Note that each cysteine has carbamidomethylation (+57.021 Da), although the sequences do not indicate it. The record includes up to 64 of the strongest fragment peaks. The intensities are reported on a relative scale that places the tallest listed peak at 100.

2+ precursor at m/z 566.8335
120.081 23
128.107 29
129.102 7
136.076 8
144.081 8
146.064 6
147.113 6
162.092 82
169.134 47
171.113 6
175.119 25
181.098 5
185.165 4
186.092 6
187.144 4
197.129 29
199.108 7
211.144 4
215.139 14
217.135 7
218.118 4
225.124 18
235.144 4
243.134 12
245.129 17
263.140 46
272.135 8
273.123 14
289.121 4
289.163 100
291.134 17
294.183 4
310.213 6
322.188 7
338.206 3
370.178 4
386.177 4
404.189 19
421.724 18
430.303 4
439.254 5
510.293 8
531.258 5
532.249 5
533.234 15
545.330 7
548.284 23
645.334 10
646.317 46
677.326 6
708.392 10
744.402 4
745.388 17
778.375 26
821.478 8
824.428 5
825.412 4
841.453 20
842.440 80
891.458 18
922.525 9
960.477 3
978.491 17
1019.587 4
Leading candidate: IPTIYN[+0.9840]GLIK
Match probability: 90%
Also possible: none
Molecular formula: C54H89N11O15
Monoisotopic mass: 1131.6540 Da
Explained intensity: 8%
Bonds covered: 7 of 9
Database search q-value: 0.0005
Protein: Aminopeptidase N-13 (101736877, I3VR84)
Precursor neutral mass: 1131.652 Da
Order taken from the database: G7-I9
Annotated peaks:
y6 708.392
y8 922.525
y9(2+) 510.293
y7 821.478
Imm-Y 136.076
y5 545.330
y1-18 129.102
y1 147.113
y4 430.303
b3-18 294.183
y9 1019.587
b2 211.144

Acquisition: Source organism: Bombyx mori. Recorded for this sample: material: whole animal; time: pupa, day 3 post-pupation; stage: pupa. The peptides come from proteins digested with trypsin. The fragmentation method was HCD, and the measurements were made on Orbitrap Exploris 480.